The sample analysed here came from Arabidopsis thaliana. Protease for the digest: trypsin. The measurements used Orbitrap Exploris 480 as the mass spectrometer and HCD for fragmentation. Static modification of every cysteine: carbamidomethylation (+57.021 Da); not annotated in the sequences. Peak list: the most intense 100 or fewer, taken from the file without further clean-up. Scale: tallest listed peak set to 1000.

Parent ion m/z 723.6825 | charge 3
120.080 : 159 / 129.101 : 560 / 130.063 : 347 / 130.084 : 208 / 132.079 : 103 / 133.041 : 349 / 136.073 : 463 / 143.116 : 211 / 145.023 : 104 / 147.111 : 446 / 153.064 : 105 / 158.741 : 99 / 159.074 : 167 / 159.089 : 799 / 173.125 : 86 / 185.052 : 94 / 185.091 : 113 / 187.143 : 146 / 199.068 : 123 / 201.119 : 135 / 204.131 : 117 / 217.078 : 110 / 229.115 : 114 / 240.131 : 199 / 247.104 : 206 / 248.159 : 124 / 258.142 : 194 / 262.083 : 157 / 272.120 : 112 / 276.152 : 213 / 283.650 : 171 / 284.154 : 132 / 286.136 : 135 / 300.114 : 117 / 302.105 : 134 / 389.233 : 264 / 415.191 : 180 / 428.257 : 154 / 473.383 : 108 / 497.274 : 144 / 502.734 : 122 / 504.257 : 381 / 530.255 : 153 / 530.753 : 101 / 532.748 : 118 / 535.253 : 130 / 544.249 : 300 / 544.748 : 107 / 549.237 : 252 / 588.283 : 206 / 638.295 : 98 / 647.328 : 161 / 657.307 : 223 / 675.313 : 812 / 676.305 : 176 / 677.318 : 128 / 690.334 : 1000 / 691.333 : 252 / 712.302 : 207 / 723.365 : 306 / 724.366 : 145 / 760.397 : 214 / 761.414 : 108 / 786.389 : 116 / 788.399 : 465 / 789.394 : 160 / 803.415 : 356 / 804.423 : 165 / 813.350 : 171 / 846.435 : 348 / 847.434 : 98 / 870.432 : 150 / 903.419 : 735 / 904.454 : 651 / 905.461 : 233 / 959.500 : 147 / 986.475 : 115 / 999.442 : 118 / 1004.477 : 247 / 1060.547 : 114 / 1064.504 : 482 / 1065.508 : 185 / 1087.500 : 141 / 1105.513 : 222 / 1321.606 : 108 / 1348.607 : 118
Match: RLGTCSIDTTCTIWDIEK
Assignment confidence: very strong, 99%
PTMs: only the fixed ones; Formula: C91H149N25O32S2; Calculated monoisotopic mass: 2168.0242 Da; Bond coverage: 14 of 17; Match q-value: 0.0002; Stretches of unproven order: R1-T4
Peak assignments:
mz,ion
147.111,y1
276.152,y2
389.233,y3
504.257,y4
690.334,y5
803.415,y6
904.454,y7
532.748,y8^2
428.257,b4
588.283,b5
675.313,b6
788.399,b7
903.419,b8
1004.477,b9
502.734,b9^2
1105.513,b10
129.101,y1-H2O
130.084,y1-NH3
258.142,y2-H2O
786.389,y6-NH3
286.136,b5-NH3^2
657.307,b6-H2O
1087.500,b10-H2O
544.249,b10-H2O^2
760.397,a7
159.074,GT internal
173.125,SI-CO internal
199.068,DT-H2O internal
201.119,SI internal
217.078,DT internal
229.115,ID internal
262.083,TC internal
415.191,IWD internal
133.041,immonium C(cam)
159.089,immonium W
544.748,b10-H2O^2+i
691.333,y5+i
804.423,y6+i
905.461,y7+i